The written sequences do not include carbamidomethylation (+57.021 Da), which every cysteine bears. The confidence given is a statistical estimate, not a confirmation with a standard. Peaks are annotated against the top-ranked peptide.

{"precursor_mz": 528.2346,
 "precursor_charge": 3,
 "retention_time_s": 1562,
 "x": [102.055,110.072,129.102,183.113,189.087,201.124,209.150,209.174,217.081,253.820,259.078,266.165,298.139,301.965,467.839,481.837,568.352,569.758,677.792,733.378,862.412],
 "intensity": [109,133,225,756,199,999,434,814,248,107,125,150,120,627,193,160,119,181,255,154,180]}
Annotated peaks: a1+ 102.055; a2+ 201.124; y4++ 266.165; b3-H2O+ 298.139; y9++ 569.758; y11++ 677.792; y6+ 733.378; y7+ 862.412
Candidate: EVSEM[+15.9949]EESDVKER - 0.90
Formula: C62H103N17O29S | Share of listed intensity explained: 34% | Bonds covered: 5 of 12 | Neutral mass: 1581.682 Da

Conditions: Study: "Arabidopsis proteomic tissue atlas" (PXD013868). Sample species: Arabidopsis thaliana. enzyme=trypsin. Which instrument and fragmentation? Q Exactive HF and HCD.